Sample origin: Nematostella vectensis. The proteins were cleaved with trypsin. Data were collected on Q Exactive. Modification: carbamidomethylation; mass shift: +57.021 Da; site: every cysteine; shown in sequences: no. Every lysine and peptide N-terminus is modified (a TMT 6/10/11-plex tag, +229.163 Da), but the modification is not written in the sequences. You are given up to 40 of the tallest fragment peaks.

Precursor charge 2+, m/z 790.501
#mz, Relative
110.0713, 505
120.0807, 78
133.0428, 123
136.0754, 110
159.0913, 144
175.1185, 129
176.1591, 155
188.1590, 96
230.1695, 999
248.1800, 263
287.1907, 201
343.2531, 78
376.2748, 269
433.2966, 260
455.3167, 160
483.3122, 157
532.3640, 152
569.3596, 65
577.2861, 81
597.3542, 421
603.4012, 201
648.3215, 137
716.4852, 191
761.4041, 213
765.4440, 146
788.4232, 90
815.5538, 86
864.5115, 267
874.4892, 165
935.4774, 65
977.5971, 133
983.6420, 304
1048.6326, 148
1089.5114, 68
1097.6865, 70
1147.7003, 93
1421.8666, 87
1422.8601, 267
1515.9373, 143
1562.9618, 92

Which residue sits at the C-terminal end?
Residue: lysine (K).

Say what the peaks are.
376.2748 is y1, 433.2966 is y2, 532.3640 is y3, 603.4012 is y4, 716.4852 is y5, 815.5538 is y6, 983.6420 is y8, 1097.6865 is y9, 287.1907 is b1, 483.3122 is b3, 597.3542 is b4, 765.4440 is b6, 864.5115 is b7, 977.5971 is b8, 1048.6326 is b9, 1147.7003 is b10, 455.3167 is a3, 569.3596 is a4, 230.1695 is cleaved tag

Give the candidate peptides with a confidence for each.
GPVNPAVLAVGK
Conf.: high, 99%

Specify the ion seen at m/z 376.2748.
Ion y1 is the peak at m/z 376.2748: the last residue (K), charge 1+.